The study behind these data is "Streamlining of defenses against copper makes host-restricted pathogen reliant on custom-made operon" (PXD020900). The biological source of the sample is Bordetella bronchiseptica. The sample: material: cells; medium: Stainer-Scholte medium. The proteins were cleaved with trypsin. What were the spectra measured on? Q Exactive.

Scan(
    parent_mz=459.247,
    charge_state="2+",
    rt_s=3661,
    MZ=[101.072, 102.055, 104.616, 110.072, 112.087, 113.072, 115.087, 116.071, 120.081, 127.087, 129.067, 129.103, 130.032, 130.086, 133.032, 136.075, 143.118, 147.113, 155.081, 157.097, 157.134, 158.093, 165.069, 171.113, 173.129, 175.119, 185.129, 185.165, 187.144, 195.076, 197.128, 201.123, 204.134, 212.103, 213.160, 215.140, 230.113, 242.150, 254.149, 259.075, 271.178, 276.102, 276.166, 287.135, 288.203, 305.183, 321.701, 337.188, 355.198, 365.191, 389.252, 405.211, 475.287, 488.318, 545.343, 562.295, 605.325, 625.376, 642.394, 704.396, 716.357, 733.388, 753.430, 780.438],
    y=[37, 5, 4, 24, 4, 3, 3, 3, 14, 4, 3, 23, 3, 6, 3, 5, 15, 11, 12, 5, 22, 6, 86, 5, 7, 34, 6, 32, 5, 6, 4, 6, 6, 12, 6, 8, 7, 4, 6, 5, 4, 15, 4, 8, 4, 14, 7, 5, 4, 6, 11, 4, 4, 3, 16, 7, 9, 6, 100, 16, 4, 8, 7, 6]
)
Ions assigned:
* 175.119 = y1
* 288.203 = y2
* 389.252 = y3
* 488.318 = y4
* 545.343 = y5
* 642.394 = y6
* 321.701 = y6^2
* 276.102 = b2
* 158.093 = y1-17
* 271.178 = y2-17
* 753.430 = y7-17
* 212.103 = b2-64
* 259.075 = b2-17
* 254.149 = int(PGV)
* 355.198 = int(PGVT)
* 101.072 = Q immonium
* 112.087 = R-17 immonium
Top candidate: M[Oxidation]QPGVTLR (0.99)
Formula: C38H68N12O12S
Matched intensity: 37%
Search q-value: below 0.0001
Protein match: Aconitate hydratase B (acnB, A0A0H3LKS2)
Location: 543-550